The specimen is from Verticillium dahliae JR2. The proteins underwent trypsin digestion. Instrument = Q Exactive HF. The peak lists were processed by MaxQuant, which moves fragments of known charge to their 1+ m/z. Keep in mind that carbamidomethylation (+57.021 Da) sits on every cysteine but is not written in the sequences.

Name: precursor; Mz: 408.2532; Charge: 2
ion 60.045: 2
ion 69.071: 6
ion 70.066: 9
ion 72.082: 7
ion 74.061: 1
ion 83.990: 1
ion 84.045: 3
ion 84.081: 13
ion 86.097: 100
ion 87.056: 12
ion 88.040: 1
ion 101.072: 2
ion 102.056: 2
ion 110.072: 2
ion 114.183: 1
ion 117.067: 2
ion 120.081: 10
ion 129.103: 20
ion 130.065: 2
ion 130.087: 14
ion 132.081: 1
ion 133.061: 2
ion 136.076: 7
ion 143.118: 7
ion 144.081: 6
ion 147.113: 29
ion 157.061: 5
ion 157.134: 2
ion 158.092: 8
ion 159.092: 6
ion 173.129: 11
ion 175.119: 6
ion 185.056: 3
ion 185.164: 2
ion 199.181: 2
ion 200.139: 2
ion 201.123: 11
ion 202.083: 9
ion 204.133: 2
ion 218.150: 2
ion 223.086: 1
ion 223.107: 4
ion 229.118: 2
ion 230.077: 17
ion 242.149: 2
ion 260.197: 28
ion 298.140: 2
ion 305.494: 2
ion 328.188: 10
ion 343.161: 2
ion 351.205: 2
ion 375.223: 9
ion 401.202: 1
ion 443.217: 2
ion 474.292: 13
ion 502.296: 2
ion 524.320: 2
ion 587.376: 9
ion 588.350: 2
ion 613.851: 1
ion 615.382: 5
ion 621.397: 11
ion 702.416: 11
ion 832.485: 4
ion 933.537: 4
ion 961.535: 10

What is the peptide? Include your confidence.
1. ISLQNIK [95%]

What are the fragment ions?
60.045 is Imm-S, 84.045 is Imm-Q-NH3, 84.081 is Imm-K-NH3, 86.097 is Imm-L/I, 87.056 is Imm-N, 101.072 is Imm-Q, 129.103 is y1-H2O, 130.087 is y1-NH3, 147.113 is y1, 173.129 is a2, 201.123 is b2, 242.149 is int. LQ, 260.197 is y2, 502.296 is y4, 615.382 is y5, 702.416 is y6

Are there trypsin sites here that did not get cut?
Zero missed sites.

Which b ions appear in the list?
b2.

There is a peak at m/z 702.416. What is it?
m/z 702.416 is assigned as y6, that is, the last 6 residues (SLQNIK), charge 1+.